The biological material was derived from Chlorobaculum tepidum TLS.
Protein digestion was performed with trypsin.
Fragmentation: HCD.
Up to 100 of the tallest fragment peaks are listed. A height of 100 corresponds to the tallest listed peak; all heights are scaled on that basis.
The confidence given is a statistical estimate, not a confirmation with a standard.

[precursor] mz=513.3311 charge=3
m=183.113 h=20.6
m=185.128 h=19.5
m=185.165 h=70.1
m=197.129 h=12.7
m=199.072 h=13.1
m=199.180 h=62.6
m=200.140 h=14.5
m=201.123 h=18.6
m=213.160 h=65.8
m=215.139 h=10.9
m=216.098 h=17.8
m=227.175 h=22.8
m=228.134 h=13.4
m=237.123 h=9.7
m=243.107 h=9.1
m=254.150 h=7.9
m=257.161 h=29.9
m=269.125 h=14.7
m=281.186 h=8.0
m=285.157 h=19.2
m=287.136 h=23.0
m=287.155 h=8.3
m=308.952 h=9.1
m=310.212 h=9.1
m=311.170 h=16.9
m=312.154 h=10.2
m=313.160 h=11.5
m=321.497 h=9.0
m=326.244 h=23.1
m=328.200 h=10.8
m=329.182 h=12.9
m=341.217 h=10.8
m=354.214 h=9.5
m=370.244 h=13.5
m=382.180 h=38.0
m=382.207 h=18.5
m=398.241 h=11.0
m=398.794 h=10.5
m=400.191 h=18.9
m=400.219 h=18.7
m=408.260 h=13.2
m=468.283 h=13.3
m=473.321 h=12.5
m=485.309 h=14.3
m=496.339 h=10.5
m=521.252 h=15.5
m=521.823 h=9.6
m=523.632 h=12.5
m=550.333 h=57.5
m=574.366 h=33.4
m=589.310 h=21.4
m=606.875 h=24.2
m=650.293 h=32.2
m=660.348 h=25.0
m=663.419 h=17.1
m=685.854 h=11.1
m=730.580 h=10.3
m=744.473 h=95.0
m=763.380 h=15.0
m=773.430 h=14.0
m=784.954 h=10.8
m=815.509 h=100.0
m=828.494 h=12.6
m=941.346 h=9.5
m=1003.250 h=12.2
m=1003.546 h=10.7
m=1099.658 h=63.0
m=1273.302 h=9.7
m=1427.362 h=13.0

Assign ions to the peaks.
473.321 y4+; 574.366 y5+ +T; 744.473 y7+ +GL; 815.509 y8+ +A; 408.260 y8++; 521.823 y11++ +GGL; 1099.658 y12+ +G; 550.333 y12++; 606.875 y13++ +I; 663.419 y14++ +I; 213.160 b2+ +VL; 326.244 b3+ +I; 185.165 a2+; 185.128 int LA; 197.129 int LT-H2O; 199.180 int LI-CO; 215.139 int LT; 227.175 int LI; 228.134 int IGG; 285.157 int IGGG; 341.217 int IIGG

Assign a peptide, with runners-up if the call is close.
VLIIGGGLAGLTAVKR
Match confidence: 0.99
Probable second peptide in the scan: RLFGDAIIESMQR [z=3] - 521.252 y4+; 589.310 b5+; 650.293 y5+; 660.348 b6+; 763.380 y6+; 773.430 b7+